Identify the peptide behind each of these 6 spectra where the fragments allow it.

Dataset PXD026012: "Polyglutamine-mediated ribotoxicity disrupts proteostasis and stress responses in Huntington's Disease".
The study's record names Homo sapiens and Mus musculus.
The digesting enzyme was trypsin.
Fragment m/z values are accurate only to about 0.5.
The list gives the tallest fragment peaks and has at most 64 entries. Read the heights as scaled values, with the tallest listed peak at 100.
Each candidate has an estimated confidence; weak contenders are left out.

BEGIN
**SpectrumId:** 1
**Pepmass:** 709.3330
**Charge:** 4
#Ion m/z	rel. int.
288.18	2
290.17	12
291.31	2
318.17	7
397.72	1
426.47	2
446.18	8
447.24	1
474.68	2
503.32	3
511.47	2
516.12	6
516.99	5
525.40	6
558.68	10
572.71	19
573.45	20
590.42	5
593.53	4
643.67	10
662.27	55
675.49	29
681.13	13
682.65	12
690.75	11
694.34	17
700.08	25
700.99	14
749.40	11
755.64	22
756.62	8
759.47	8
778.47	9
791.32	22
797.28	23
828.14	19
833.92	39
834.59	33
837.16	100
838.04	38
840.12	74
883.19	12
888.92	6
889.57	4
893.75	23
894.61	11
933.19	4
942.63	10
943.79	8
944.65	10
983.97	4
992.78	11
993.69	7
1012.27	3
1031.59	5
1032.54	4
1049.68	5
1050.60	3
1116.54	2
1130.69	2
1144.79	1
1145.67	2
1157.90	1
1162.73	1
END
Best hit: [+57.0215]-IFQGSFGGPTLYENPHYQSPNMHR
Reliability: 0.80
Close rivals: anything else, probability 0.20
Neutral mass: 2833.303 Da
Fragment assignments: y11++ (690.75); y12++ (755.64); y13++ (837.16); y14++ (893.75); y16++ (992.78); y16+++ (662.27); y17+++ (681.13); y18+++ (700.08); y19+++ (749.40); y21+++ (797.28); y22+++ (840.12); y23+++ (888.92); b2 (318.17); b3 (446.18); b4 (503.32); b5 (590.42); b10-H2O (1031.59); b20-H2O++ (1130.69); a2 (290.17); b3 13C (447.24)

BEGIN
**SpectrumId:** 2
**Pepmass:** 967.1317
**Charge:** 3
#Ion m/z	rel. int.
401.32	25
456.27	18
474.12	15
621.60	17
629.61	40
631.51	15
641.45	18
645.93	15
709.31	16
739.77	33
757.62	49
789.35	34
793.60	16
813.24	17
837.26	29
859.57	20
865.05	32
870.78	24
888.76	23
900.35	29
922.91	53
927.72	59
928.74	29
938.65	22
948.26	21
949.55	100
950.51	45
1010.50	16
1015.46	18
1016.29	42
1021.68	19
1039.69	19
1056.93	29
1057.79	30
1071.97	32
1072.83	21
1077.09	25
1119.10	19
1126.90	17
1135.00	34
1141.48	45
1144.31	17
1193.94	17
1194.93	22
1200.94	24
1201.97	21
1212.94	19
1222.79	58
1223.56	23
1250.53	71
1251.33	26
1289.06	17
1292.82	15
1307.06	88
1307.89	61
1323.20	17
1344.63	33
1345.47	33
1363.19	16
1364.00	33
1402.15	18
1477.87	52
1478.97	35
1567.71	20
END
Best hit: IVPFYN[+0.9840]GGNC[+57.0215]VTDEFEEGIQDIILR
Reliability: 0.65
Close rivals: IVPFYNGGN[+0.9840]C[+57.0215]VTDEFEEGIQDIILR, probability 0.10; anything else, probability 0.25
The peaks do not settle the modification site.
Neutral mass: 2898.373 Da
Fragment assignments, assuming the first: y3 (401.32); y5 (629.61); y6 (757.62); y7 (870.78); y8 (927.72); y9 (1056.93); y13++ (789.35); b14 (1567.71); b18++ (1015.46); b19++ (1071.97); b21++ (1193.94); b22++ (1250.53); b23++ (1307.06); b24++ (1363.19); y9-NH3 (1039.69); y8 13C (928.74)

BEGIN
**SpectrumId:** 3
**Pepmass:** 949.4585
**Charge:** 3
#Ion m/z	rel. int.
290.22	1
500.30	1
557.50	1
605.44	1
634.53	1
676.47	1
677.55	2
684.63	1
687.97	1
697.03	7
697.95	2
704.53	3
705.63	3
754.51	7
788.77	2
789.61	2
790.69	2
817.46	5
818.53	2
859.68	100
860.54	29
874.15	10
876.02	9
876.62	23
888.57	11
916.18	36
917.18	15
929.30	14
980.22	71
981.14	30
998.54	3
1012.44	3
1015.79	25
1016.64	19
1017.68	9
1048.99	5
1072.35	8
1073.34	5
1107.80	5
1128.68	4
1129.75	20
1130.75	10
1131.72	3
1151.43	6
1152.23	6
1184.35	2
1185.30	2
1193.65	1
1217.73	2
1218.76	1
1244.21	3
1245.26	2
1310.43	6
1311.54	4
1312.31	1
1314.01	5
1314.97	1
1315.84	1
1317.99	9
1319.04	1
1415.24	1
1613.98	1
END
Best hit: VIFWSALAGAIPLN[+0.9840]GDSEEEANRDDR
Reliability: 0.60
Close rivals: VIFWSALAGAIPLNGDSEEEAN[+0.9840]RDDR, probability 0.20; anything else, probability 0.20
The peaks do not settle the modification site.
Neutral mass: 2845.354 Da
Fragment assignments, assuming the first: y12++ (697.03); y13++ (754.51); y15++ (859.68); y16++ (916.18); y18++ (980.22); y19++ (1015.79); y20++ (1072.35); y21++ (1107.80); y22++ (1151.43); y23++ (1244.21); y24++ (1317.99); b6 (704.53); b7 (817.46); b8 (888.57); b11 (1129.75); b10-H2O (998.54); a7 (789.61); b7 13C (818.53); b11 13C (1130.75)

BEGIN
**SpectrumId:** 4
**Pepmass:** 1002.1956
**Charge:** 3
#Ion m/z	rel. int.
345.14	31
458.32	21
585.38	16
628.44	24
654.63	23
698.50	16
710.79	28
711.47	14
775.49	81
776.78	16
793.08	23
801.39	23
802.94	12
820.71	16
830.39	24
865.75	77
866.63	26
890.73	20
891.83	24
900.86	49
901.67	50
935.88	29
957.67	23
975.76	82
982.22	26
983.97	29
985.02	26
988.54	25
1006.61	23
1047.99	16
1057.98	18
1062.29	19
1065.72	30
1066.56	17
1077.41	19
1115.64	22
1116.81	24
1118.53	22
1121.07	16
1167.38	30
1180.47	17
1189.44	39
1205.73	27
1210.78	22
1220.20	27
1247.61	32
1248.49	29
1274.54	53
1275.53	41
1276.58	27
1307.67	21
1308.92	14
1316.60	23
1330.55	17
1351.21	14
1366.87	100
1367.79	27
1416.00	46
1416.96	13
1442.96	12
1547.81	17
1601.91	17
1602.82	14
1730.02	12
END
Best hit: no peptide assigned
Neutral mass: 3003.565 Da

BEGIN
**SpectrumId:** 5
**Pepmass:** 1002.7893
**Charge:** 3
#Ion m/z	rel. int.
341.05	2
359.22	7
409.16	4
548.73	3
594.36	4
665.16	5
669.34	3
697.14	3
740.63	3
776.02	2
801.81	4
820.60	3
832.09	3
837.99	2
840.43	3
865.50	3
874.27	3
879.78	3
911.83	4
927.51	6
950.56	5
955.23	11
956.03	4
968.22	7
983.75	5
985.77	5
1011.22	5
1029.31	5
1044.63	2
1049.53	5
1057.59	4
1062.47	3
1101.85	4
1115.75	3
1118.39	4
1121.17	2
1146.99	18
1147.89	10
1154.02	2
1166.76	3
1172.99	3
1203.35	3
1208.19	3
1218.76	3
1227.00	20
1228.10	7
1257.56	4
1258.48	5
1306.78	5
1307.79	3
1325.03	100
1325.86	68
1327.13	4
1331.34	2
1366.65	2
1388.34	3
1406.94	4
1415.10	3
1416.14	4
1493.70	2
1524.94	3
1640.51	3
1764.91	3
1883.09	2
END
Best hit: [+43.0058]-DSLPVC[+57.0215]PVDASGC[+57.0215]FTTEVTDFAGQYVK
Reliability: 0.35
Close rivals: anything else, probability 0.65
Neutral mass: 3005.346 Da
Fragment assignments: y3 (409.16); y5 (594.36); y8 (927.51); y17++ (955.23); y21++ (1146.99); y24++ (1325.03); b3 (359.22); y22++ or b23-H2O++ (1227.00)

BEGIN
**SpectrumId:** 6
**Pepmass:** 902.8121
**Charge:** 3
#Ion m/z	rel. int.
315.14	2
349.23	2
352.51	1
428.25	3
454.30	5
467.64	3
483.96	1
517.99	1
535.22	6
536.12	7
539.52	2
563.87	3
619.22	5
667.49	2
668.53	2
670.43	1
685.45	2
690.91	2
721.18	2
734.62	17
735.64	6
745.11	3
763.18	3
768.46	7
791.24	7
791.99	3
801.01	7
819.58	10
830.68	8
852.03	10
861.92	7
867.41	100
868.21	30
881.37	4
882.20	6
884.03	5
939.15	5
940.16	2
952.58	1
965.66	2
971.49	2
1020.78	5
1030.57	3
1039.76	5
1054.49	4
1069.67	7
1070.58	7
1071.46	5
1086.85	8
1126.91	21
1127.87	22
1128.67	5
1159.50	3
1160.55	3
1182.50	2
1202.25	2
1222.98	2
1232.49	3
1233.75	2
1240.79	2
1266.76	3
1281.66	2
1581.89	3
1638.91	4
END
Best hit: [+43.0058]-TIPYSDKLFEMVLGPAAYNVPLPK
Reliability: 0.35
Close rivals: anything else, probability 0.65
Neutral mass: 2705.414 Da
Fragment assignments: y4 (454.30); y6 (667.49); y7 (830.68); y10 (1069.67); y11 (1126.91); y11++ (563.87); y23++ (1281.66); b12++ (734.62); b14++ (819.58); b17++ (939.15); b18++ (1020.78); b22++ (1232.49)